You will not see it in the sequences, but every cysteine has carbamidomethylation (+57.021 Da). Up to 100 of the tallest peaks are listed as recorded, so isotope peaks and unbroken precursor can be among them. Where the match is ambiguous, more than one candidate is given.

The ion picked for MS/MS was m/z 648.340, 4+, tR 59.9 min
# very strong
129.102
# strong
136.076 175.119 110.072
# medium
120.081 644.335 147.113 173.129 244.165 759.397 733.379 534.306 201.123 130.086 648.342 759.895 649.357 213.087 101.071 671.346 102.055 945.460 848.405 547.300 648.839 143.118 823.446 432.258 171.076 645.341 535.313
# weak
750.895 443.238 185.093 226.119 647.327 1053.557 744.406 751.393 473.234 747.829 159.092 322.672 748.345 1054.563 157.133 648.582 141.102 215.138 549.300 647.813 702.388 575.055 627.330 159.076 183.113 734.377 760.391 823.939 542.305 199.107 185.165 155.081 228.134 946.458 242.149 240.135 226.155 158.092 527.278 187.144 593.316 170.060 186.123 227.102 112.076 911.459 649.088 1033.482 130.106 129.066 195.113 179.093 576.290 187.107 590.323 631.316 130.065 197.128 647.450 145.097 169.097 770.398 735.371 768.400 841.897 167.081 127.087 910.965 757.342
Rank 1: RGQTVEVLERPHDKPDWCLVR
Confidence in the match: near certain
Modified residues: only the fixed ones
Chemical formula: C112H180N36O33S
Calculated mass: 2589.3234 Da
Intensity explained: 30%
Bonds covered: 11 of 20
From protein: Triple functional domain protein (TRIO, O75962)
Residues: 1679-1699
Taxon: Homo sapiens
Observed mass: 2589.331 Da
Order not fixed by the main ion series: R1-T4, L8-D13, L19-V20
Matched peaks: immonium Q = 101.07, immonium E = 102.06, immonium H = 110.07, y1-NH3 = 158.09, immonium W = 159.09, y1 = 175.12, b4 = 443.24, y7(2+) = 473.23, b5 = 542.31, y4 = 547.30, b14(3+) = 549.30, p(4+) = 648.34, b6 = 671.35, y5 = 733.38, y5 isotope = 734.38, b18(3+) = 735.37, b13-NH3(2+) = 750.90, b13-NH3(2+) isotope = 751.39, b13(2+) = 759.40, b13(2+) isotope = 759.90, b13(2+) 2nd isotope = 760.39, b14(2+) = 823.45, y6 = 848.41, y14(2+) = 910.97, y14(2+) isotope = 911.46, y7 = 945.46, y7 isotope = 946.46

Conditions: The sample originates from Homo sapiens. The sample: strain: ZR-75-1; material: cultured breast cancer cells; health: breast carcinoma cell line; method: label-free LC-MS/MS, Q Exactive. Protein cleavage by trypsin. Note that fragmentation was by HCD.